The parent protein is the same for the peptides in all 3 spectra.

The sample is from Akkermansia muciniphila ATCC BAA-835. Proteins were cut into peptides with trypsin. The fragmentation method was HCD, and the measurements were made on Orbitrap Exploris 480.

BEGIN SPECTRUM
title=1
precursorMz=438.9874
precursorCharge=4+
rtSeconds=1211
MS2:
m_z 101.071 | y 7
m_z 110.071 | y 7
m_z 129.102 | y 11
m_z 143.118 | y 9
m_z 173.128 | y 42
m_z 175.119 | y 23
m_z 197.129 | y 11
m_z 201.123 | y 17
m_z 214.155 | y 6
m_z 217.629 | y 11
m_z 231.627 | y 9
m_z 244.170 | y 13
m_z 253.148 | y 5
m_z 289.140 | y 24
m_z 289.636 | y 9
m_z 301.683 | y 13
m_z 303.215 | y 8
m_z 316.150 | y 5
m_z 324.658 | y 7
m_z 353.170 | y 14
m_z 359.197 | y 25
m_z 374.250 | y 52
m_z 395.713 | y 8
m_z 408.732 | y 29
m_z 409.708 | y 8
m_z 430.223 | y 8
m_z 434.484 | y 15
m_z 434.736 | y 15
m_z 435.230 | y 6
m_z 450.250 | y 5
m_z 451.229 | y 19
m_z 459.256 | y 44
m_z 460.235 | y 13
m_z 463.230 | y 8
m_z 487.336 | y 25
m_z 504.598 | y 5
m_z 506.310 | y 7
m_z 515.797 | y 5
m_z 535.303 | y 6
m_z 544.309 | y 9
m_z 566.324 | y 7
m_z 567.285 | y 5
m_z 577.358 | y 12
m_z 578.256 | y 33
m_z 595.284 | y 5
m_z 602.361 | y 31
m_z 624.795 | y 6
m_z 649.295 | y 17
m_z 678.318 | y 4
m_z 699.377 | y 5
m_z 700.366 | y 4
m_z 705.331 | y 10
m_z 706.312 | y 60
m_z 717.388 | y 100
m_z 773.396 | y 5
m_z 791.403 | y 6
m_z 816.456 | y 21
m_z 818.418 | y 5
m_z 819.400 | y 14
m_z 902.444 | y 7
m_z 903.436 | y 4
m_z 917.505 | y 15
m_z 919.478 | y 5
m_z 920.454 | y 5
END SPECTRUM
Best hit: QLTHDAGLTVDDIAKR, 0.99
Matched peaks: a1 101.071; immonium H 110.071; internal-TV-CO 173.128; y1 175.119; internal-TV 201.123; a2 214.155; b4-H2O++ 231.627; y4++ 244.170; b5-H2O++ 289.140; y5++ 301.683; y2 303.215; internal-TVD 316.150; b6-H2O++ 324.658; b7-H2O++ 353.170; y6++ 359.197; y3 374.250; y7++ 408.732; b8-H2O++ 409.708; precursor-H2O++++ 434.484; precursor-H2O++++ iso1 434.736; y8-H2O++ 450.250; y8++ 459.256; b9-H2O++ 460.235; b4-NH3 463.230; y4 487.336; y14+++ 504.598; y9++ 515.797; y10-H2O++ 535.303; y10++ 544.309; b11-H2O++ 567.285; b5-NH3 578.256; b5 595.284; y5 602.361; b12-H2O++ 624.795; b6-NH3 649.295; y6-H2O 699.377; y6-NH3 700.366; b7-H2O 705.331; b7-NH3 706.312; y6 717.388; y7 816.456; b8-H2O 818.418; b8-NH3 819.400; y8 917.505; b9-NH3 920.454

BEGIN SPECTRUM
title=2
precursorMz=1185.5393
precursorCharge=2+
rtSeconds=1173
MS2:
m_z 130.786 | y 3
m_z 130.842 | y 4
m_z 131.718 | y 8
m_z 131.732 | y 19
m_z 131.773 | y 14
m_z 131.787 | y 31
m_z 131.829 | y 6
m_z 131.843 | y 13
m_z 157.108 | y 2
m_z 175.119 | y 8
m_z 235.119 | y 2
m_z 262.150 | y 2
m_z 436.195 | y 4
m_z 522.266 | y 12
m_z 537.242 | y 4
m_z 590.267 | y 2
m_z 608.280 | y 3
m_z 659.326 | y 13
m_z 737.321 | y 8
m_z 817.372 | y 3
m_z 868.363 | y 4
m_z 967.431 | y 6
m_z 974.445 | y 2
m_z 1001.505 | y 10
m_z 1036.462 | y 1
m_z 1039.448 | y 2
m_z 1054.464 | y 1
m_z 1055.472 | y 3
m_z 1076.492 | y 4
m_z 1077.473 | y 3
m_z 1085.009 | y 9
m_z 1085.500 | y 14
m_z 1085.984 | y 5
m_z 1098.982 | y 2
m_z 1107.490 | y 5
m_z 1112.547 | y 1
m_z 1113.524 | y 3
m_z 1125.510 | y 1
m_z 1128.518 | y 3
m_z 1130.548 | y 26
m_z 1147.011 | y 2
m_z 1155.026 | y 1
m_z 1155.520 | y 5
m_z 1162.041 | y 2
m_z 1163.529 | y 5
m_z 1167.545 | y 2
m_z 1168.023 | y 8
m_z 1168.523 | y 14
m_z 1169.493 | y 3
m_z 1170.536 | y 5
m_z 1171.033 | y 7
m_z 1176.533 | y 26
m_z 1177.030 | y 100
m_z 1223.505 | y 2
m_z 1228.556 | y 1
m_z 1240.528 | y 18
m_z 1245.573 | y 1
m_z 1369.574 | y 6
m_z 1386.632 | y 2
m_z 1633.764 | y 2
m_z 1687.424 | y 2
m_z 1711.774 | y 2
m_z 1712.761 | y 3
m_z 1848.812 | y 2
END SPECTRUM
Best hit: NSPHTAEMVSADEWRHPYSR, 0.99
Matched peaks: y1-H2O 157.108; y1 175.119; internal-PH 235.119; y2 262.150; b4 436.195; y4 522.266; b5 537.242; b6-H2O 590.267; b6 608.280; y5 659.326; b7 737.321; y13++ 817.372; b8 868.363; b9 967.431; y7 1001.505; y17++ 1036.462; b10 1054.464; y18-NH3++ 1076.492; y18++ 1085.009; b11-H2O 1107.490; y8-H2O 1112.547; y8-NH3 1113.524; b11 1125.510; y19++ 1128.518; y8 1130.548; precursor-H2O++ 1176.533; precursor-NH3++ 1177.030; b12-NH3 1223.505; y9-NH3 1228.556; b12 1240.528; y9 1245.573; b13 1369.574; y11-NH3 1386.632; y13 1633.764; b15 1711.774; b16 1848.812

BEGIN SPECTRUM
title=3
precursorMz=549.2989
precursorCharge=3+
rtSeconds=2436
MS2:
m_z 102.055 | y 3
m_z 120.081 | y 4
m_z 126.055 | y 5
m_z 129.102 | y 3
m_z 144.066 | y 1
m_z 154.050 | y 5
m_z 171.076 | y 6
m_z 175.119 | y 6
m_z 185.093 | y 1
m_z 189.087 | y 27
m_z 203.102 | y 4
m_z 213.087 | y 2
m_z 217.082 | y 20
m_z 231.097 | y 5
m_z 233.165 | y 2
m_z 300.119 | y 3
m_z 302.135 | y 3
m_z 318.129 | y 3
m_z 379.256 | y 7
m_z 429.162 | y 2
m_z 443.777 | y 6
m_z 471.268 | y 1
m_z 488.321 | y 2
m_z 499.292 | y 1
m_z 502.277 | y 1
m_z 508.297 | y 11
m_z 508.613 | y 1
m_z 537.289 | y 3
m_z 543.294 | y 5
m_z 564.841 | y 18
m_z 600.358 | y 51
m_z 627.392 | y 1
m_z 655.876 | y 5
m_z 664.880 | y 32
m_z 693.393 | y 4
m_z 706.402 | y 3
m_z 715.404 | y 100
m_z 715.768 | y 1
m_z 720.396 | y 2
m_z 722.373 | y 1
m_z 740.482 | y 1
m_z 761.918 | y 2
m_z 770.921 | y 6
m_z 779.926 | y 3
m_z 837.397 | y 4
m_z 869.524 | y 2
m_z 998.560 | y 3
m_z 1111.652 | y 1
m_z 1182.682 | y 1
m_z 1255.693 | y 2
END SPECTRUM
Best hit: SETEALEELRSILR, 0.99
Matched peaks: immonium E 102.055; y1 175.119; a2 189.087; internal-ET-CO 203.102; internal-ET-H2O 213.087; b2 217.082; internal-ET 231.097; b3-H2O 300.119; internal-TEA 302.135; b3 318.129; y6++ 379.256; b4-H2O 429.162; y7++ 443.777; y4 488.321; y8-H2O++ 499.292; y8++ 508.297; precursor-H2O+++ 543.294; y9++ 564.841; y10++ 600.358; y5-NH3 627.392; y11-H2O++ 655.876; y11++ 664.880; y12-H2O++ 706.402; y12++ 715.404; y6-NH3 740.482; y13-H2O++ 770.921; y13++ 779.926; y7-NH3 869.524; y8-NH3 998.560; y9-NH3 1111.652; y10-NH3 1182.682

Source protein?
Glycine dehydrogenase (decarboxylating) (gcvP, B2UNH4).

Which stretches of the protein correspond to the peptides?
SETEALEELRSILR (56-69), QLTHDAGLTVDDIAKR (804-819), NSPHTAEMVSADEWRHPYSR (882-901).

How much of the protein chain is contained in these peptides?
Sequence coverage: 50/948 residues, 5%.